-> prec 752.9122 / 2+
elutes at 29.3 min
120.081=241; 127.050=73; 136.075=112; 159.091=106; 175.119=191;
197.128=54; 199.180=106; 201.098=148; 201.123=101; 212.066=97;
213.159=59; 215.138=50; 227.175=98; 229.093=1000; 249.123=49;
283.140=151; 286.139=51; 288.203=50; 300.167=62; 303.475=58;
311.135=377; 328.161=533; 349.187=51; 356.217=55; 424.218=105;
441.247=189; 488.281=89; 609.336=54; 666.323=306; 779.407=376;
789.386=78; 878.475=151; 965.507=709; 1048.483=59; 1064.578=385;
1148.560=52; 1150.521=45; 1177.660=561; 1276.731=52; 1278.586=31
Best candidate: [+57.0215]-NGVLVSVLGTTTMR, probability 0.55; other, probability 0.45
Observed mass: 1503.810 Da
Peak identities:
229.093: b2
965.507: y9
1177.660: y11
328.161: b3
1064.578: y10
311.135: b3-17
779.407: y7
666.323: y6
175.119: y1
441.247: b4
878.475: y8
201.098: a2
424.218: b4-17
212.066: b2-17
300.167: a3
213.159: internal VL
609.336: b6-18
1276.731: y12

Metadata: Sample from Homo sapiens. Experimental condition: material: sputum. The peptides come from proteins digested with trypsin. Mass spectrometer used: Q Exactive HF.